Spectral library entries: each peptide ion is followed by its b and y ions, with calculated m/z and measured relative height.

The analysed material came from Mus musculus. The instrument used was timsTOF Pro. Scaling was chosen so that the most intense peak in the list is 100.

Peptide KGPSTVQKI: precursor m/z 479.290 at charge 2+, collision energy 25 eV
370.208;22.25 = b4
388.255;33.54 = y3
471.256;27.12 = b5
487.324;36.28 = y4
570.325;72.27 = b6
588.372;20.12 = y5
675.404;12.81 = y6
698.383;100.00 = b7
772.456;33.84 = y7
826.478;18.60 = b8
829.478;64.01 = y8

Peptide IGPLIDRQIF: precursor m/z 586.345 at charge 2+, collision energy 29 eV
381.250;11.49 = b4
407.229;25.54 = y3
494.334;37.01 = b5
563.330;17.87 = y4
678.357;36.18 = y5
765.462;22.56 = b7
791.441;100.00 = y6
893.520;28.52 = b8
904.525;51.51 = y7
1001.578;15.32 = y8
1006.604;28.52 = b9
1058.599;28.52 = y9

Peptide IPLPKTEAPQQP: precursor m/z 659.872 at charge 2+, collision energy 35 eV
324.228;62.50 = b3
469.241;41.26 = y4
540.278;43.75 = y5
779.466;52.49 = b7
850.503;100.00 = b8
947.556;26.25 = b9
995.516;53.76 = y9
1075.615;43.75 = b10

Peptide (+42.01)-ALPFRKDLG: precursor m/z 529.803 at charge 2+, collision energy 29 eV
324.192;32.01 = b3
432.245;14.48 = y4
588.346;32.89 = y5
735.415;48.68 = y6
755.456;4.39 = b6
832.468;100.00 = y7
870.483;29.39 = b7
945.552;17.10 = y8

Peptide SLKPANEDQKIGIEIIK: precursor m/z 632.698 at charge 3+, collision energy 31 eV
329.218;25.51 = b3
373.281;23.44 = y3
428.214;32.81 = b8^2
457.308;41.67 = y8^2
492.243;36.99 = b9^2
502.324;23.96 = y4
521.337;47.39 = y9^2
556.291;15.62 = b10^2
612.833;35.42 = b11^2
615.408;23.44 = y5
641.344;27.61 = b12^2
643.372;23.44 = y11^2
672.429;39.06 = y6
697.886;23.44 = b13^2
700.393;25.51 = y12^2
735.912;27.08 = y13^2
740.394;4.69 = b7
762.407;6.25 = b14^2
784.438;100.00 = y14^2
785.513;29.69 = y7
818.949;31.76 = b15^2
848.486;34.89 = y15^2
855.421;24.48 = b8
913.608;11.46 = y8
983.479;34.38 = b9
1041.667;18.23 = y9

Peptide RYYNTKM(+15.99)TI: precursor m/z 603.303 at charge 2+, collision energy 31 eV
380.185;42.70 = y3
483.235;29.93 = b3
508.280;24.08 = y4
597.278;26.27 = b4
609.328;9.85 = y5
698.326;16.06 = b5
723.371;10.58 = y6
826.421;100.00 = b6
886.434;11.68 = y7
973.456;26.64 = b7

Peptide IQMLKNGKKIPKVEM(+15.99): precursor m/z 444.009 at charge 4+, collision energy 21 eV
310.160;81.98 = y5^2
366.702;45.95 = y6^2
373.190;53.17 = b3
430.749;98.19 = y7^2
521.315;57.67 = b9^2
522.259;44.14 = y4
523.307;82.86 = y9^2
577.858;63.96 = b10^2
580.329;57.67 = y10^2
614.369;59.47 = b5
619.312;81.10 = y5
644.376;100.00 = y11^2
700.918;75.68 = y12^2
732.396;61.28 = y6
766.439;63.09 = y13^2
860.491;23.43 = y7
913.529;51.37 = b8
988.586;35.13 = y8
1041.624;23.43 = b9

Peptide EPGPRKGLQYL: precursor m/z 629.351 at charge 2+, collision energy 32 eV
423.224;83.54 = y3
536.308;83.54 = y4
593.329;37.65 = y5
721.424;100.00 = y6
722.394;56.49 = b7
835.478;65.87 = b8
963.537;78.81 = b9
974.578;45.87 = y8
1031.600;30.59 = y9

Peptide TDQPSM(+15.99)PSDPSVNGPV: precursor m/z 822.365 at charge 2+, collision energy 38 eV
345.140;61.23 = b3
386.203;37.21 = y4
442.193;56.59 = b4
485.272;57.37 = y5
529.225;36.43 = b5
669.357;75.20 = y7
676.261;42.63 = b6
773.313;46.51 = b7
784.384;38.77 = y8
860.345;44.97 = b8
871.416;34.89 = y9
968.468;100.00 = y10
975.372;28.69 = b9

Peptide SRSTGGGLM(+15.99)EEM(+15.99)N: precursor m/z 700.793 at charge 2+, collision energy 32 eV
546.263;42.50 = b6
685.217;35.01 = y5
716.369;100.00 = b8
855.322;56.25 = y7
863.404;95.02 = b9
969.365;12.50 = y9
992.447;45.00 = b10

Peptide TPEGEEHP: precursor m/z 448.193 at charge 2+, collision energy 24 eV
328.150;19.81 = b3
511.215;66.02 = y4
514.214;100.00 = b5
568.236;51.90 = y5
643.257;58.50 = b6
697.279;58.50 = y6
780.316;24.52 = b7
794.332;23.58 = y7

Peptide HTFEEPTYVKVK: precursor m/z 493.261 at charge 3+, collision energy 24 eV
318.708;61.18 = y5^2
374.276;28.37 = y3
386.182;71.63 = b3
417.758;32.35 = y7^2
473.345;38.79 = y4
515.225;42.80 = b4
546.800;32.35 = y9^2
620.335;25.88 = y10^2
636.408;42.29 = y5
644.267;100.00 = b5
666.335;24.38 = b11^2
737.456;26.37 = y6
834.508;19.90 = y7
842.368;25.88 = b7
1092.594;12.44 = y9
1104.500;17.41 = b9

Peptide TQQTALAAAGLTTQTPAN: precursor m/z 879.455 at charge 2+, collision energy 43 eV
301.151;87.50 = y3
402.198;60.60 = y4
459.220;49.05 = b4
530.257;42.31 = y5
631.305;100.00 = y6
643.341;74.02 = b6
714.378;68.26 = b7
732.352;71.14 = y7
785.415;26.93 = b8
856.452;34.62 = b9
902.458;39.43 = y9
913.474;79.79 = b10
973.495;25.95 = y10
1026.558;67.29 = b11
1044.532;77.88 = y11

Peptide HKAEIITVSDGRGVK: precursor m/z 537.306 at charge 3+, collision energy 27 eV
337.198;47.24 = b3
346.708;65.04 = b6^2
359.696;85.89 = y7^2
397.232;57.03 = b7^2
409.230;50.93 = y8^2
446.766;42.33 = b8^2
459.754;42.33 = y9^2
466.241;6.13 = b4
516.296;33.13 = y10^2
516.325;63.82 = y5
547.796;72.41 = b10^2
579.325;100.00 = b5
631.352;31.91 = y6
637.359;23.93 = y12^2
654.357;41.11 = b12^2
672.878;49.07 = y13^2
682.868;25.15 = b13^2
692.409;77.29 = b6
718.384;89.55 = y7
732.402;46.63 = b14^2
736.925;58.89 = y14^2
793.457;29.44 = b7
817.453;49.68 = y8
892.525;19.02 = b8
918.500;54.00 = y9
1094.584;20.86 = b10